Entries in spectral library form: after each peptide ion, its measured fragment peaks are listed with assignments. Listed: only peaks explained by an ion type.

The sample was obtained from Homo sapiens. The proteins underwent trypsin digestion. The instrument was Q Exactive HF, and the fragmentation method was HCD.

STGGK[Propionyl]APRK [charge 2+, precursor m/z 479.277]
70.066	134	imm P
84.082	374	imm K-NH3
112.087	37	imm R-NH3
129.103	217	y1-H2O
130.087	47	y1-NH3
147.113	151	y1
161.093	544	a2
171.077	120	b2-H2O
189.088	432	b2
228.099	123	b3-H2O
299.172	130	GGK[Propionyl] internal
328.218	58	y5 2+
356.727	136	y6 2+
383.243	41	y3-NH3
385.238	784	y7 2+
400.269	355	y3
426.757	54	y8-H2O 2+
435.762	436	y8 2+
470.269	419	precursor-H2O 2+
470.762	212	precursor-NH3 2+
471.309	448	y4
655.428	106	y5
712.447	198	y6
752.441	39	y7-NH3
769.470	999	y7
Match confidence: 90%